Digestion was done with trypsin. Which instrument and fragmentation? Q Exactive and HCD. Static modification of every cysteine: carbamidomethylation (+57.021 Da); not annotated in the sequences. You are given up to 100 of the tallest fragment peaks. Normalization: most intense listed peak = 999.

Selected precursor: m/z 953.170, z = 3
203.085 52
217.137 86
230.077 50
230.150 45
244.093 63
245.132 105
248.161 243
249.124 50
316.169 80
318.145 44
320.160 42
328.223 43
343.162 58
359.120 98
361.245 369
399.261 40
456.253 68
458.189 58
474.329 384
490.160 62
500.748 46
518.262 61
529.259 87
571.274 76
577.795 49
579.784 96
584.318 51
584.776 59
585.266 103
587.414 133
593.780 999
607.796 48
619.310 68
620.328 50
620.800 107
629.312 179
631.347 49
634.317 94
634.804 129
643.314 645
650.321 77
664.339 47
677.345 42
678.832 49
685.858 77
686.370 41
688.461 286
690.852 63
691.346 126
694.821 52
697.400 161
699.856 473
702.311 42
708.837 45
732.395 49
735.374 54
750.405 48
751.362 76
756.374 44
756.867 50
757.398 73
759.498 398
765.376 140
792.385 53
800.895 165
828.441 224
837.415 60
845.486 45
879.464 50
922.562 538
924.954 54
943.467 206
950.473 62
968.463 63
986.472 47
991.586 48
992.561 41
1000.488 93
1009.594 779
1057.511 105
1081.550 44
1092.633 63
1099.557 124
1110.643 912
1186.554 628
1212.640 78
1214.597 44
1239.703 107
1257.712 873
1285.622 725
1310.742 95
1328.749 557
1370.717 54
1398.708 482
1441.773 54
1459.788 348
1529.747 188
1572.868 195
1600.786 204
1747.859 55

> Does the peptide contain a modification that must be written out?
None.

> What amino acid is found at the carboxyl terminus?
Residue: lysine (K).

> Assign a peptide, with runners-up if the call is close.
ADLRQLMDNEVLMAFTSYATIILTK
Chance of being right: 99%
Competing matches: none found

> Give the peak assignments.
593.78 b10++; 1110.64 y10; 1257.71 y11; 1009.59 y9; 1285.62 b11; 643.31 b11++; 1186.55 b10; 1328.75 y12; 922.56 y8; 1398.71 b12; 699.86 b12++; 759.50 y7; 474.33 y4; 361.25 y3; 1459.79 y13; 688.46 y6; 248.16 y2; 828.44 b7; 943.47 b8; 1600.79 b14; 1572.87 y14; 1529.75 b13; 800.90 b14++; 697.40 b6; 765.38 b13++; 587.41 y5; 634.80 b11-NH3++; 691.35 b12-NH3++; 1239.70 y11-H2O; 1057.51 b9; 245.13 int(LM); 585.27 b10-NH3++; 359.12 int(DNE); 1310.74 y12-H2O; 529.26 b9++; 217.14 int(LM-CO); 316.17 int(LMA); 456.25 b4; 1092.63 y10-H2O; 244.09 int(NE); 968.46 b17++; 690.85 b12-H2O++; 490.16 int(MDNE); 584.78 b10-H2O++; 458.19 int(DNEV); 343.16 int(NEV); 1747.86 b15; 1441.77 y13-H2O; 924.95 b16++; 1370.72 a12; 792.39 b14-NH3++; 203.09 int(MA); 584.32 b5; 230.08 int(DN); 249.12 int(FT); 756.87 b13-NH3++; 991.59 y9-H2O; 230.15 y2-H2O; 756.37 b13-H2O++; 328.22 int(TII); 320.16 int(AFT); 992.56 y9-NH3; 399.26 int(ATII)

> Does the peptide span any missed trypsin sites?
The missed-cleavage count is 1, with no cut after R4.

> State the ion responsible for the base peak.
The signal at m/z 593.780 corresponds to b10++, namely the first 10 residues (ADLRQLMDNE), charge 2+.

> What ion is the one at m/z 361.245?
Ion y3 is the peak at m/z 361.245: the last 3 residues (LTK), charge 1+.